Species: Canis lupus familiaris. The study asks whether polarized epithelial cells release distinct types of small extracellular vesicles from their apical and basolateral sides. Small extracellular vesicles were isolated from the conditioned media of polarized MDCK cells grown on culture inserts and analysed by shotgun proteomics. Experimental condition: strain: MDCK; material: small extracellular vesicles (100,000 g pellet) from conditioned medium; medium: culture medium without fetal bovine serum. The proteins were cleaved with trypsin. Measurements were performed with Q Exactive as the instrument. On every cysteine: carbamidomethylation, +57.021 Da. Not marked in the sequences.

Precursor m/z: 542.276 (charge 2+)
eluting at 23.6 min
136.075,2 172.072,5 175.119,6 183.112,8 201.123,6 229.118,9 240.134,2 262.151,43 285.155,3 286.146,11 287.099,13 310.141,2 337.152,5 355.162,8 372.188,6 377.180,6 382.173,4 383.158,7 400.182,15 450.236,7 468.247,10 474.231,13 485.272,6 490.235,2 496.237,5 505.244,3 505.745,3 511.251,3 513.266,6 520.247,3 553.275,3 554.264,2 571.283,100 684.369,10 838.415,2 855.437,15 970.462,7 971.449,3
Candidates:
* LDGNLPPDSR (prob. 99%)
Modifications: none; Observed mass: 1082.537 Da; Stretches of unproven order: G3-N4
Interpreted peaks: 172.072 (internal-GN), 175.119 (y(1)), 201.123 (a(2)), 229.118 (b(2)), 262.151 (y(2)), 285.155 (internal-GNL), 286.146 (y(5)^2), 287.099 (internal-DGN), 310.141 (internal-PPD), 372.188 (a(4)), 377.180 (y(3)), 382.173 (b(4)-H2O), 383.158 (b(4)-NH3), 400.182 (b(4)), 474.231 (y(4)), 485.272 (a(5)), 496.237 (b(5)-NH3), 513.266 (b(5)), 553.275 (y(5)-H2O), 554.264 (y(5)-NH3), 571.283 (y(5)), 684.369 (y(6)), 838.415 (y(8)-NH3), 855.437 (y(8)), 970.462 (y(9))